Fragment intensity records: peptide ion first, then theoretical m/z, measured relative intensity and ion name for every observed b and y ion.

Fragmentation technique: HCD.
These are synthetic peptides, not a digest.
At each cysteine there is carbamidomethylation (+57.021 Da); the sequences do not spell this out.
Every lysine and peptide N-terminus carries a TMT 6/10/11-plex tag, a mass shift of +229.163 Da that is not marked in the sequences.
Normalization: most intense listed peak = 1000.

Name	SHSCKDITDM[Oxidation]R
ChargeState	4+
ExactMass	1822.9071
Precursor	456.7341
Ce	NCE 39
175.119/120 y1
227.634/280 b2 2+
271.150/130 b3 2+
317.202/190 b1
322.154/210 y2
351.166/60 b4 2+
353.532/120 b5 3+
391.874/1000 b6 3+
429.569/70 b7 3+
437.181/30 y3
454.261/330 b2
463.252/10 b8 3+
501.594/110 b9 3+
529.794/40 b5 2+
538.229/90 y4
541.293/90 b3
562.303/20 y7 2+
587.308/340 b6 2+
642.318/30 y8 2+
643.850/10 b7 2+
651.313/30 y5
685.834/20 y9 2+
766.340/10 y6
//

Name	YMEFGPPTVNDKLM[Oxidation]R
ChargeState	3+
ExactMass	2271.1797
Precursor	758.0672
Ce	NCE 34
175.119/700 y1
393.234/700 b1
396.752/700 y4 2+
524.274/400 b2
653.317/900 b3
708.398/300 y10 2+
800.385/400 b4
810.443/100 y12 2+
857.406/1000 b5
919.482/200 b12 2+
//

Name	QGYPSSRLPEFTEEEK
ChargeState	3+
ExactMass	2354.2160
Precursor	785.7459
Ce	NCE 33
358.229/600 b1
376.276/800 y1
415.250/400 b2
503.269/800 b7 2+
505.318/400 y2
578.314/1000 b3
634.361/400 y3
672.859/400 b10 2+
746.393/200 b11 2+
753.904/400 y10 2+
763.404/200 y4
864.451/200 y5
889.462/600 y13 2+
999.505/600 y15 2+
1011.520/200 y6
1237.615/200 y8
//

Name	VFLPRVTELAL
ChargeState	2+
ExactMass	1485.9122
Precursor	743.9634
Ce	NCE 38
132.102/158 y1
203.139/263 y2
329.239/895 b1
421.776/316 b5 2+
476.307/526 b2
521.834/53 b7 2+
586.355/1000 b8 2+
589.391/1000 b3
642.898/526 b9 2+
678.416/579 b10 2+
898.536/316 y8
1011.620/158 y9
1158.688/631 y10
1171.704/105 b8
//

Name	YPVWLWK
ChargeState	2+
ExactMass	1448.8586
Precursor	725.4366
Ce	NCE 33
376.276/270 y1
393.234/1000 b1
490.286/60 b2
529.323/40 y6 2+
562.355/390 y2
589.355/150 b3
675.439/230 y3
775.434/130 b4
861.518/240 y4
888.518/120 b5
960.587/50 y5
1057.640/560 y6
1074.597/30 b6
//

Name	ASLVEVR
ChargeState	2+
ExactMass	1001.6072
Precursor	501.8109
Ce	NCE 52
175.119/1000 y1
274.187/760 y2
301.207/310 b1
388.239/940 b2
403.230/40 y3
501.323/760 b3
600.392/210 b4
615.382/20 y5
702.414/30 y6
729.434/50 b5
//

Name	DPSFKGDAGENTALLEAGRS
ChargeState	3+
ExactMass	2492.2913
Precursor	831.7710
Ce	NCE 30
345.197/808 b1
390.210/231 y4
517.308/115 b5 2+
519.252/38 y5
603.332/1000 b7 2+
632.336/77 y6
638.851/115 b8 2+
667.361/77 b9 2+
731.883/154 b10 2+
745.420/77 y7
788.904/115 b11 2+
816.457/115 y8
839.428/154 b12 2+
874.946/192 b13 2+
917.505/77 y9
931.488/231 b14 2+
988.030/77 b15 2+
1031.548/115 y10
1052.552/115 b16 2+
1075.058/731 y19 2+
1160.591/38 y11
1217.612/38 y12
1288.649/308 y13
1460.698/38 y15
//

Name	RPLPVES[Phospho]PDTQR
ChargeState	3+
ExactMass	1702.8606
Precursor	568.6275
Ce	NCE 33
175.119/320 y1
193.639/40 b1 2+
298.708/140 b3 2+
303.178/70 y2
308.656/70 y5 2+
347.234/140 b4 2+
386.271/90 b1
396.768/270 b5 2+
404.225/760 y3
456.677/10 y7 2+
461.290/460 b6 2+
554.737/30 y9 2+
596.408/60 b3
616.305/1000 y5
650.829/260 b9 2+
783.303/40 y6
792.529/30 b5
912.346/10 y7
1108.467/20 y9
//

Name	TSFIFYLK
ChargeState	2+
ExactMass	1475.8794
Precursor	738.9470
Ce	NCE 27
331.218/630 b1
376.276/1000 y1
418.250/390 b2
489.360/500 y2
565.318/620 b3
652.423/550 y3
678.402/890 b4
799.492/780 y4
825.471/440 b5
912.576/300 y5
988.534/240 b6
1059.644/140 y6
1101.618/270 b7
1146.676/210 y7
//